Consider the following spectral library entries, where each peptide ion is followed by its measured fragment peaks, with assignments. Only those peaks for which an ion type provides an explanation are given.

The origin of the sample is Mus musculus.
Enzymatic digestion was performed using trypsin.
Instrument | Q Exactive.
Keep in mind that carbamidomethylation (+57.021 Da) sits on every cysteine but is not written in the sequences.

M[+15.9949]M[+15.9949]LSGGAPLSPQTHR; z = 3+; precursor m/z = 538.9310
175.120/42 y1
183.149/26 int(PL-CO)
202.083/10 int(SGG)
211.145/16 int(PL)
226.119/12 int(PQ)
231.080/8 b2-CH4SO
295.078/26 b2
298.176/16 int(PLS)
312.178/9 y2
319.673/36 y5++
344.165/9 b3-CH4SO
363.188/12 y6++
413.225/20 y3
468.258/15 y8++
541.283/18 y4
609.238/9 b6
616.278/23 b7-CH4SO
638.337/100 y5
652.280/9 a7
680.277/41 b7
725.369/70 y6
838.456/20 y7
935.509/22 y8
Match confidence: 0.99

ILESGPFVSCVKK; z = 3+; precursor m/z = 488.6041
102.055/13 E immonium
120.081/100 F immonium
127.087/9 int(GP-CO)
129.103/59 y1-H2O
130.087/27 y1-NH3
147.113/31 y1
155.082/16 int(GP)
199.181/68 a2
215.139/30 int(LE-CO)
217.133/12 int(PF-CO)
227.175/17 b2
228.172/8 int(VK)
243.135/18 int(LE)
245.128/11 int(PF)
248.070/8 int(SC)
275.208/18 y2
347.139/10 int(VSC)
482.769/21 y8++
554.793/11 y10++
621.340/38 y5
720.411/20 y6
867.469/13 y7
1108.581/9 y10
Match confidence: 0.99

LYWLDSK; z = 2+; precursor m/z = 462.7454
84.082/12 K-NH3 immonium
86.097/100 L/I immonium
129.103/20 y1-H2O
130.086/5 y1-NH3
136.076/50 Y immonium
147.113/11 y1
159.092/14 W immonium
216.135/2 y2-H2O
234.145/16 y2
249.160/19 a2
349.172/8 y3
350.151/3 int(YW)
648.336/9 y5
Match confidence: 0.95

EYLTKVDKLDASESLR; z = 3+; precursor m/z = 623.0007
136.076/67 Y immonium
175.119/45 y1
201.124/25 int(SL)
229.118/10 int(LD)
230.150/23 int(TK)
265.118/100 a2
275.103/12 b2-H2O
293.114/31 b2
375.234/23 y3
591.309/41 y5
616.831/9 y11++
617.002/22 precursor-H2O+++
662.351/52 y6
680.878/25 y12++
731.398/12 y13++
777.374/90 y7
787.943/9 y14++
890.458/51 y8
1133.573/22 y10
1232.644/9 y11
Match confidence: 0.99

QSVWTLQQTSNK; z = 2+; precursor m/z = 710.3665
101.072/34 a1
129.102/100 y1-H2O
130.086/10 y1-NH3
147.113/27 y1
159.092/72 W immonium
188.103/22 a2
198.088/40 b2-H2O
216.098/79 b2
242.150/10 int(LQ)
297.156/53 b3-H2O
315.167/11 b3
348.188/22 y3
449.237/22 y4
484.221/10 b4-NH3
577.292/10 y5
688.329/19 y6-NH3
705.351/25 y6
818.437/33 y7
919.482/35 y8
1105.557/22 y9
Match confidence: 0.99